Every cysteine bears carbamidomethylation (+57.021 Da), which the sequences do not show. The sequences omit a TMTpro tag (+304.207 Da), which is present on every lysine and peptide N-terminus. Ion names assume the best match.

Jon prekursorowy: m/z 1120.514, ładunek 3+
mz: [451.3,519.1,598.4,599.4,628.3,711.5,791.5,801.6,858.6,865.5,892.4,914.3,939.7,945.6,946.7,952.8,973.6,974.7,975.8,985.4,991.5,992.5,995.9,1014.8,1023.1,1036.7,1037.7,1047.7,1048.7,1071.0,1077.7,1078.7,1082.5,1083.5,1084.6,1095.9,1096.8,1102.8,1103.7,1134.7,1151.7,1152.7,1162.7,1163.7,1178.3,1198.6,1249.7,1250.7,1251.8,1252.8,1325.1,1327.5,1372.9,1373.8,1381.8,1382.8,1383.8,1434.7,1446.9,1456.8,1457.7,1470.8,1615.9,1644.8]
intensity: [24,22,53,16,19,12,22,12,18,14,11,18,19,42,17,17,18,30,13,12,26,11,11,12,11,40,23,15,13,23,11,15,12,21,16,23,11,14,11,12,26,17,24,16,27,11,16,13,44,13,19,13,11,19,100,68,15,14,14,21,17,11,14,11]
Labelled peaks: 451.3 -> y1+ +K; 598.4 -> y2+ +F; 711.5 -> y3+ +I; 939.7 -> y5+ +NN; 1036.7 -> y6+ +P; 519.1 -> y6++; 1151.7 -> y7+ +D; 1470.8 -> y10+ +GDF; 801.6 -> y11++ +M; 858.6 -> y12++ +N; 952.8 -> y14++ +GM; 1446.9 -> y23++; 1083.5 -> b7+; 1198.6 -> b8+ +D; 1327.5 -> b9+ +E; 1456.8 -> b10+ +E; 1644.8 -> b12+ +GM; 945.6 -> b14++ +NM; 1162.7 -> b18++; 1325.1 -> b21++ +PNN; 1381.8 -> b22++ +I; 1134.7 -> y7-NH3+; 599.4 -> y2+ M+1; 1037.7 -> y6+ M+1; 1084.6 -> b7+ M+1; 1152.7 -> y7+ M+1; 1457.7 -> b10+ M+1
Putative peptide: YDSGQDLDEEGMNMGDFDPNNIFK (prob. 99%)
Modifications: only the fixed ones | Chemical formula: C132[13C]14H217N31[15N]4O51S2 | Calculated mass: 3358.5255 Da | Intensity explained: 49% | Taxon: Homo sapiens | Observed mass: 3358.520 Da | Residues whose order the peaks leave open: D2-L7, G11-M12, G15-F17

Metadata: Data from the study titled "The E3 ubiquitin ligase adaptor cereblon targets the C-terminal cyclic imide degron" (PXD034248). Taxonomy: Homo sapiens. Cleaved with trypsin. Fragmentation: CID. Fragment masses are of low resolution, good to about 0.5 m/z.